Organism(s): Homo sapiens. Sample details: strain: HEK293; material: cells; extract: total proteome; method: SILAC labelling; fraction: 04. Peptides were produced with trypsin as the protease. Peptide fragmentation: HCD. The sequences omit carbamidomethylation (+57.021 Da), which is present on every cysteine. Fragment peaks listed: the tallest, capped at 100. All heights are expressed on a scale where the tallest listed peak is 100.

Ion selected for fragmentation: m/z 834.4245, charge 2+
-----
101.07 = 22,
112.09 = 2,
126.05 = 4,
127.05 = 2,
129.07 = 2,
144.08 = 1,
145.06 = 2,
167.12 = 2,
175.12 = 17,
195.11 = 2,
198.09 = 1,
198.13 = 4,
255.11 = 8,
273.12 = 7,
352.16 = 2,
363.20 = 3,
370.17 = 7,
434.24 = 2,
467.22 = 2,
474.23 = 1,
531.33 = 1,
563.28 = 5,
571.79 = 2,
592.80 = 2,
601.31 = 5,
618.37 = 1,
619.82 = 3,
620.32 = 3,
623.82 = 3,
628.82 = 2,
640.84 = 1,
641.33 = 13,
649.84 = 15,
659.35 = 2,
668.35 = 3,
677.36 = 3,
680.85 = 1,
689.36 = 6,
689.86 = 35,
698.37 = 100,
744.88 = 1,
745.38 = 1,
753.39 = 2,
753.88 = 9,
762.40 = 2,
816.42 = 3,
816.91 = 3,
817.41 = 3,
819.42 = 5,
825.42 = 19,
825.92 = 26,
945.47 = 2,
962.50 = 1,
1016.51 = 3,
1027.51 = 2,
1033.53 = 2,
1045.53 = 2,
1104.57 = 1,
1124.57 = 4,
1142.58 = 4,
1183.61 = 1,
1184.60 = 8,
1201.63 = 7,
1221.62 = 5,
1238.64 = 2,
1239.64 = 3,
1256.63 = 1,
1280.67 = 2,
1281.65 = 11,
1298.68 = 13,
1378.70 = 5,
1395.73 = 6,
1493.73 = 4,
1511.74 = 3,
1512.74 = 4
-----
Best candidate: GSQPPPAAESQSSLRR, confident, 99%
Bonds covered: 10 of 15 | Neutral mass: 1666.834 Da
Assigned peaks: y13(2+) (698.37); y13-17(2+) (689.86); precursor-17(2+) (825.92); immonium Q (101.07); precursor-18(2+) (825.42); y1 (175.12); y12(2+) (649.84); y12-17(2+) (641.33); y12 (1298.68); y12-17 (1281.65); y14-17(2+) (753.88); b3-18 (255.11); y11-17 (1184.60); b3 (273.12); b4 (370.17); y11 (1201.63); y13 (1395.73); y13-18(2+) (689.36); y13-17 (1378.70); y11(2+) (601.31); int(PPPAAE) (563.28); b15 (1493.73); y7-17 (816.42); y9-17 (1016.51); int(PPPA) (363.20); y11-17(2+) (592.80); immonium R-17 (112.09); y9 (1033.53); b2-18 (127.05); y8-17 (945.47); y14(2+) (762.40); int(PP) (195.11); y14-18(2+) (753.39); b5 (467.22); b4-18 (352.16); b2 (145.06); int(PPPAA) (434.24); y12-18 (1280.67); int(PP-28) (167.12); y8 (962.50); y12-18(2+) (640.84); y4 (531.33); y10 (1104.57); y11-18 (1183.61); y5 (618.37)